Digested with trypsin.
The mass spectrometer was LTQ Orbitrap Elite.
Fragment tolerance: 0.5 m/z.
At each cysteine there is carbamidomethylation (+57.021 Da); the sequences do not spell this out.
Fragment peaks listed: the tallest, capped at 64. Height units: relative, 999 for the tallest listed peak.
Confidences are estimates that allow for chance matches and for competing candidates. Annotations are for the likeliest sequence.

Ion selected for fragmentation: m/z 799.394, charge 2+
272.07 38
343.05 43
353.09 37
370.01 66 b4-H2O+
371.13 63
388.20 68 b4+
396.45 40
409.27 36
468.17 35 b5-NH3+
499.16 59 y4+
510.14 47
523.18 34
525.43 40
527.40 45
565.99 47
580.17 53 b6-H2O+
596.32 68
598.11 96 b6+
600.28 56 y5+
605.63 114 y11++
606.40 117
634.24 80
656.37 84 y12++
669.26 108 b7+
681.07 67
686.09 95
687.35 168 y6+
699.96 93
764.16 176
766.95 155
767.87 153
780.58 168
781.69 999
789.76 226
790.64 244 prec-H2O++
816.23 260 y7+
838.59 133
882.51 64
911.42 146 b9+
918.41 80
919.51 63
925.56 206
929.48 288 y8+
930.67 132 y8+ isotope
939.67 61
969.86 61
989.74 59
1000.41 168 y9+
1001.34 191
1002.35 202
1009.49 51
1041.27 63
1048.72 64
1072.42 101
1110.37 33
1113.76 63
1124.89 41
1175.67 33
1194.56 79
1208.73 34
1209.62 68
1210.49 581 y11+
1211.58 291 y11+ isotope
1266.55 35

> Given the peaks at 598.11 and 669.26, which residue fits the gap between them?
Between the peaks lies a gap of 71.15, matching alanine (A), for which the residue mass is 71.04.

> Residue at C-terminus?
K (lysine).

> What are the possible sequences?
- GNDTPLALESTNTEK[+8.0142]: 0.99

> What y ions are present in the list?
y4, y5, y6, y7, y8, y9, y11 and y12.